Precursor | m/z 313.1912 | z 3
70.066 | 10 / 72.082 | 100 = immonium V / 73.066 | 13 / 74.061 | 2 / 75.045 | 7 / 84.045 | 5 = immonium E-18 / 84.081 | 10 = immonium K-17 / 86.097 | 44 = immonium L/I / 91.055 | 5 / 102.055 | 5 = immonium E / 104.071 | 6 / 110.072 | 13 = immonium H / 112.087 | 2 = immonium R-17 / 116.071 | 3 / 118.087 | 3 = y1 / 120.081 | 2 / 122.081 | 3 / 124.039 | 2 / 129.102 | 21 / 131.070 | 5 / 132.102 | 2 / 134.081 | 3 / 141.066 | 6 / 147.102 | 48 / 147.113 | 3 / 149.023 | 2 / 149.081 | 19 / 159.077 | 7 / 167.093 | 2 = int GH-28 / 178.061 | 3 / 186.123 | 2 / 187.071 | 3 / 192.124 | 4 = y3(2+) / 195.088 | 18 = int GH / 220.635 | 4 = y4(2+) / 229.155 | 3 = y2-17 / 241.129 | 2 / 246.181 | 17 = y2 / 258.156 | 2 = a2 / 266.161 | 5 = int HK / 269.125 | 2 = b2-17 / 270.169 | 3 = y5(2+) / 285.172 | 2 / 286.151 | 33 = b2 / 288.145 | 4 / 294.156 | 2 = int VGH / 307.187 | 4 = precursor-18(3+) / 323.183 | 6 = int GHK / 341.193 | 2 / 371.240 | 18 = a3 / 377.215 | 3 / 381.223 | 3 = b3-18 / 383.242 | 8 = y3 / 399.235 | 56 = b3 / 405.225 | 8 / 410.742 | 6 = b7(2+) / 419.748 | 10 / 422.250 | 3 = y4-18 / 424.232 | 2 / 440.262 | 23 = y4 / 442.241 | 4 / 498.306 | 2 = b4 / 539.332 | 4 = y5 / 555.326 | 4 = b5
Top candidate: RELVGHKV, probability 99%
Calculated monoisotopic mass: 936.5505 Da; Matched intensity: 66%; Backbone bonds with an ion: 6 of 7; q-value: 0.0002; From protein: Phenylalanine--tRNA ligase alpha subunit (FARSA, Q9Y285); Species: Homo sapiens

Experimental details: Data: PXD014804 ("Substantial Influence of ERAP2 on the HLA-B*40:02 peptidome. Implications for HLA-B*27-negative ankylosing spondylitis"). In terms of species, the sample is from Homo sapiens. Sample details: strain: HMy2.C1R transfected with HLA-B*40:02; material: B lymphoblastoid cells; extract: HLA class I-bound peptides (W6/32 immunoaffinity, acid elution). A protease was not used on the sample before the peptides were measured. The peptide ions were fragmented by HCD; the mass spectrometer was Q Exactive.